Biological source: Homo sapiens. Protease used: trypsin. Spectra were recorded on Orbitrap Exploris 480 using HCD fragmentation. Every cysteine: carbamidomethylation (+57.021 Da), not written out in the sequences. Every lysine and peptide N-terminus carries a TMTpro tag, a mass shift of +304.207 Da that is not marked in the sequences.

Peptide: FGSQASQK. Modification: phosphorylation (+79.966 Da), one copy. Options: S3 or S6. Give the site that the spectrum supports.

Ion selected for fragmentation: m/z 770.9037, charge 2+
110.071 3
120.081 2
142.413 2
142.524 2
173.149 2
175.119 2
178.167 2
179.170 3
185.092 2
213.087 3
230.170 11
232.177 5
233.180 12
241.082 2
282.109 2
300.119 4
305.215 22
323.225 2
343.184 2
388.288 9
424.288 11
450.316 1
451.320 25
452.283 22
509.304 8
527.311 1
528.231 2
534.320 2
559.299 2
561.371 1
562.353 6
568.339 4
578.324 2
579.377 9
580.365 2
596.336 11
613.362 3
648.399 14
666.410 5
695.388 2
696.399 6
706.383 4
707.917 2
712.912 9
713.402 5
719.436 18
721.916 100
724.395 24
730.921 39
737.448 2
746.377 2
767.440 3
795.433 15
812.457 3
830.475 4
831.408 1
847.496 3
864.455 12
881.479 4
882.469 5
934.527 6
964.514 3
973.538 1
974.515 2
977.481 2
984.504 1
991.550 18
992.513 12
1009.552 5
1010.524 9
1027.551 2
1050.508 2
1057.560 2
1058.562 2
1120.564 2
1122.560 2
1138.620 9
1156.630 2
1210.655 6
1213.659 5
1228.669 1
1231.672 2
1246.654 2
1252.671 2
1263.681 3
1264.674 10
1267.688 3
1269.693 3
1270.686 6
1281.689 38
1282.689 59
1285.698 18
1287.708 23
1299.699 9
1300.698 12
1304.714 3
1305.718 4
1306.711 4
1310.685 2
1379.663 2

The site is S6: FGSQAS(+79.97)QK. The site that agrees with b3 at 596.336, b4 at 724.395 and b5 at 795.433 is S6 and not S3.

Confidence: 0.99
Fragment annotation: 120.081 = imm(F), 305.215 = tag ion, 424.288 = a1, 451.320 = y1, 452.283 = b1, 509.304 = b2, 561.371 = y2-H2O, 562.353 = y2-NH3, 568.339 = a3, 578.324 = b3-H2O, 579.377 = y2, 596.336 = b3, 648.399 = y3-H3PO4, 696.399 = a4, 706.383 = b4-H2O, 719.436 = y4-H3PO4, 721.916 = precursor-H3PO4(2+), 724.395 = b4, 746.377 = y3, 767.440 = a5, 795.433 = b5, 847.496 = y5-H3PO4, 864.455 = b6-H3PO4, 934.527 = y6-H3PO4, 991.550 = y7-H3PO4, 992.513 = b7-H3PO4